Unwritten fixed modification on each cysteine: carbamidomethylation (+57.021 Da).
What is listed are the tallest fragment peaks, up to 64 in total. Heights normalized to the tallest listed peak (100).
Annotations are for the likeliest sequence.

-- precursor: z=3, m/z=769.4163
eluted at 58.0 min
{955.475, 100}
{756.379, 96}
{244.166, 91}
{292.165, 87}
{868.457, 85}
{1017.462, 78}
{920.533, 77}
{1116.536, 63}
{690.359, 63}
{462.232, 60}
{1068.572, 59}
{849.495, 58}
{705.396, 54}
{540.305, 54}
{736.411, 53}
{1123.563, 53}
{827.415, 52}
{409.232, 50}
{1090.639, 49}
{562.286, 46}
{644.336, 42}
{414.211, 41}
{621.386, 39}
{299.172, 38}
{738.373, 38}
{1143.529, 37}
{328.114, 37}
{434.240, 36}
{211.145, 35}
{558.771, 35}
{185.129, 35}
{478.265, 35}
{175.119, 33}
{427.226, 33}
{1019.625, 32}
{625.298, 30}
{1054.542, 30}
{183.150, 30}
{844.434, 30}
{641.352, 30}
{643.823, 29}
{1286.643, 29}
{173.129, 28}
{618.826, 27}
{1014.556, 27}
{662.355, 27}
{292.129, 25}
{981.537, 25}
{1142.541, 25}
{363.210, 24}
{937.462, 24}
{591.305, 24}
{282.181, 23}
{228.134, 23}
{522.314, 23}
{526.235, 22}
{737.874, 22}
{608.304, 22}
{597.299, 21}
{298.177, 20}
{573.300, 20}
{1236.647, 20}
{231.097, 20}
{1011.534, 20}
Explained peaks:
244.166: y2 +KP
478.265: y4 +AY
705.396: y7 +GAV
868.457: y8 +Y
981.537: y9 +I
1068.572: y10 +S
185.129: b2 +AI
282.181: b3 +P
1011.534: b10
Top candidate: AIPLSELTDAQVSIYGAVAYKP [strong]
Modified residues: none | Calculated monoisotopic mass: 2305.2206 Da | Mass error: +2.8 ppm | Bond coverage: 9 of 21 | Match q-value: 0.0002 | Organism: Frankia alni | Neutral mass: 2305.227 Da
Probable second peptide in the scan: GRDYVVPDDVVAVALDVLPHR/3 at m/z 769.08, with y1 175.119, y3 409.232, y4 522.314, y5 621.386, b6 690.359, y6 736.411, y7 849.495, y8 920.533, b9 1017.462, y10 1090.639, b10 1116.536, b12 1286.643

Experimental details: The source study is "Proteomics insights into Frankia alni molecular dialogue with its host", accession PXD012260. Source organism: Frankia alni ACN14a. Sample conditions: strain: ACN14a. The peptides come from proteins digested with trypsin. The experiment used Q Exactive as its mass spectrometer.